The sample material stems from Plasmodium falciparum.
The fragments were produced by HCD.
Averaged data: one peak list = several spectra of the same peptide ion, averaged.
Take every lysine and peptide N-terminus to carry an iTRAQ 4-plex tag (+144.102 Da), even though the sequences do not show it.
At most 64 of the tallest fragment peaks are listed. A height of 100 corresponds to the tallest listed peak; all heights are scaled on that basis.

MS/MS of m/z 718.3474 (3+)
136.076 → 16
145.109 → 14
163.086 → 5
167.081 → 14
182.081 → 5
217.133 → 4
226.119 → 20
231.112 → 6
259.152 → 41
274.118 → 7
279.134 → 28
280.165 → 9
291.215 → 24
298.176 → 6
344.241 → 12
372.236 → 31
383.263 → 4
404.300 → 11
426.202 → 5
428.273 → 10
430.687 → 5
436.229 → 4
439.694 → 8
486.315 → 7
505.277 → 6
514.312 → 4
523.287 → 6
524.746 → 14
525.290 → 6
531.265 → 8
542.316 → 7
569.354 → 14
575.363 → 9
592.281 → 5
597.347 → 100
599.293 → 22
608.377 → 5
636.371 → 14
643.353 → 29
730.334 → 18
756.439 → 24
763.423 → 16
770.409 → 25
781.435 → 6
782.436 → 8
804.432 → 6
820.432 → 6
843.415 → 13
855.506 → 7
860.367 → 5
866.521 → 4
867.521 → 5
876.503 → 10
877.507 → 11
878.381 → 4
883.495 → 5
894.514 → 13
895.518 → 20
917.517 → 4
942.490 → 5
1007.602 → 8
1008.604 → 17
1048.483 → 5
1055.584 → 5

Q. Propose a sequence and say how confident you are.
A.
1. RDDMESLGYVLMYFNR - 99%

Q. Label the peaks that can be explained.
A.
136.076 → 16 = imm(Y)
145.109 → 14 = cleaved tag
163.086 → 5 = ?
167.081 → 14 = ?
182.081 → 5 = ?
217.133 → 4 = ?
226.119 → 20 = ?
231.112 → 6 = ?
259.152 → 41 = ?
274.118 → 7 = ?
279.134 → 28 = ?
280.165 → 9 = ?
291.215 → 24 = ?
298.176 → 6 = ?
344.241 → 12 = ?
372.236 → 31 = ?
383.263 → 4 = ?
404.300 → 11 = ?
426.202 → 5 = ?
428.273 → 10 = ?
430.687 → 5 = b6-18(2+)
436.229 → 4 = y3
439.694 → 8 = b6(2+)
486.315 → 7 = ?
505.277 → 6 = ?
514.312 → 4 = ?
523.287 → 6 = ?
524.746 → 14 = b8(2+)
525.290 → 6 = ?
531.265 → 8 = b3
542.316 → 7 = ?
569.354 → 14 = ?
575.363 → 9 = ?
592.281 → 5 = ?
597.347 → 100 = ?
599.293 → 22 = y4
608.377 → 5 = ?
636.371 → 14 = ?
643.353 → 29 = ?
730.334 → 18 = y5
756.439 → 24 = ?
763.423 → 16 = ?
770.409 → 25 = ?
781.435 → 6 = ?
782.436 → 8 = ?
804.432 → 6 = ?
820.432 → 6 = ?
843.415 → 13 = y6
855.506 → 7 = ?
860.367 → 5 = b6-18
866.521 → 4 = ?
867.521 → 5 = ?
876.503 → 10 = ?
877.507 → 11 = ?
878.381 → 4 = b6
883.495 → 5 = ?
894.514 → 13 = ?
895.518 → 20 = ?
917.517 → 4 = ?
942.490 → 5 = y7
1007.602 → 8 = ?
1008.604 → 17 = ?
1048.483 → 5 = b8
1055.584 → 5 = ?

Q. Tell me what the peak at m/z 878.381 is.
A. That's b6 at m/z 878.381, in other words the first 6 residues (RDDMES), charge 1+.

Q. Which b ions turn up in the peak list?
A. b3, b6 and b8.